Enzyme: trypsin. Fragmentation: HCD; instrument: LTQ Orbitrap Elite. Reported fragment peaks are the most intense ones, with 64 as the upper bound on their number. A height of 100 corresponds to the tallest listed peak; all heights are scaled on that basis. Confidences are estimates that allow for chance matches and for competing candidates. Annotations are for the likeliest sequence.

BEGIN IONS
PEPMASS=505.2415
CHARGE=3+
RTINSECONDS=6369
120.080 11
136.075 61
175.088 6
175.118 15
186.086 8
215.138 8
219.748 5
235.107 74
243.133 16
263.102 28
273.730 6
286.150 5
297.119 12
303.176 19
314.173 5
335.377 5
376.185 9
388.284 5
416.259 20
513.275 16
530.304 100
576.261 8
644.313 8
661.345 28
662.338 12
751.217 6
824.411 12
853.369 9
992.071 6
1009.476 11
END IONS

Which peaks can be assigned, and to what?
y1	175.12
y2	303.18
y3	416.26
y4	530.30
y5	661.35
y6	824.41
y8	1009.48
b2	263.10
b3	376.19
b5	576.26
b7	853.37
y2-NH3	286.15
y4-NH3	513.28
y5-NH3	644.31
a2	235.11
internal-AN	186.09
internal-LE-CO	215.14
internal-LE	243.13
immonium F	120.08
immonium Y	136.08

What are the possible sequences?
DFLEANYMNLQR (near certain, 99%)